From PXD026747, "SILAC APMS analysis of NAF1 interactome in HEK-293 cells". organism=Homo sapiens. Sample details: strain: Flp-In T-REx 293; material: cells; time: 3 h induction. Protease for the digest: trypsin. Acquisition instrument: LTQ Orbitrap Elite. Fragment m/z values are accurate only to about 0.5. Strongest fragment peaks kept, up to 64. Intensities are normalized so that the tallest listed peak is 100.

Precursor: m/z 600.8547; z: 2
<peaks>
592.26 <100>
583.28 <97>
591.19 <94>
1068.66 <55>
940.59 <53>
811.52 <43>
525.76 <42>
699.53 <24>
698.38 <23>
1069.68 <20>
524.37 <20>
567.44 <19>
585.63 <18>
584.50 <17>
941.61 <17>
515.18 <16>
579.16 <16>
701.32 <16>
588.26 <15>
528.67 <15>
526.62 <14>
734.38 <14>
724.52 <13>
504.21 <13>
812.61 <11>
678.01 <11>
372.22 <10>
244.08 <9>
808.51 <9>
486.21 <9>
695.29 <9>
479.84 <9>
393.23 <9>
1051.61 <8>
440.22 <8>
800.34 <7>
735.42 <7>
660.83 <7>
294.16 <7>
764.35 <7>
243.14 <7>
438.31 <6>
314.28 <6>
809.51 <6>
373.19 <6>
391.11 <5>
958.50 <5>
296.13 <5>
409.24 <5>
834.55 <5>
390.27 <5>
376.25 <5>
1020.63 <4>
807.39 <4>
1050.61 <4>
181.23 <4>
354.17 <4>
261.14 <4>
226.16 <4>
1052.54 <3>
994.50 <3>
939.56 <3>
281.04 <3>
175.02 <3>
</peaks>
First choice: K(+4)QESTVMVLR(+6) (prob. 99%)
Modifications: a SILAC label on K1 and a heavy SILAC label on R10
Elemental formula: C44[13C]6H87[2H]4N15O16S
Calculated mass: 1199.6941 Da
Error: +0.6 ppm
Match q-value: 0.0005
From protein: Poly(U)-binding-splicing factor PUF60 (PUF60, Q9UHX1)
Location: 458-467
Fragment matches: y1 181.23, b2-H2O 243.14, b2-NH3 244.08, b2 261.14, y2 294.16, b3-H2O 372.22, y3-NH3 376.25, b3 390.27, y3 393.23, y4 524.37, parent-H2O²⁺ 592.26, y6 724.52, b7 808.51, b7 iso1 809.51, y7 811.52, y7 iso1 812.61, y8 940.59, y8 iso1 941.61, b9 1020.63, y9-H2O 1050.61, y9-NH3 1051.61, y9-NH3 iso1 1052.54, y9 1068.66, y9 iso1 1069.68